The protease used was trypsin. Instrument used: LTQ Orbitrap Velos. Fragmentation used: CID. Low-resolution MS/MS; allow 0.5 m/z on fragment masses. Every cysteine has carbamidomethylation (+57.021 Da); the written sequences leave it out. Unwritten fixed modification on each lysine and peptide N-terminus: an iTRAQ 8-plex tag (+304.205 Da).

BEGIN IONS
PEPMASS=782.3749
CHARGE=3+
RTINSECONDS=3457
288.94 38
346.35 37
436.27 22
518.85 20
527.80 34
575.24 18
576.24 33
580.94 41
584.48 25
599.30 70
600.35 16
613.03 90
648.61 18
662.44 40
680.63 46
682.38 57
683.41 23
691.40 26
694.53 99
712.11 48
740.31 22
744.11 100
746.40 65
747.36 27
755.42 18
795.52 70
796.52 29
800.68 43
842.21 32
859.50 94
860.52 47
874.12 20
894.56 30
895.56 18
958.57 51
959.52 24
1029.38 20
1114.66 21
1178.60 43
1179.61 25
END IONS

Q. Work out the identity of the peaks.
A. b2++ 288.94; b3++ 346.35; y3 436.27; b6++ 527.80; b2 576.24; b7++ 584.48; y4 599.30; y4 isotope 600.35; b8++ 613.03; b3 691.40; b9++ 694.53; b10++ 744.11; y5 746.40; y5 isotope 747.36; b11++ 800.68; y6 859.50; y6 isotope 860.52; b12++ 874.12; y7 958.57; y7 isotope 959.52; b14++ 1029.38; y9 1178.60; y9 isotope 1179.61

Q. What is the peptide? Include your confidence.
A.
1) RDDM(+15.99)ESLGYVLM(+15.99)YFNR	0.99

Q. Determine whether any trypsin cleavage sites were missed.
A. It contains 1, located after R1.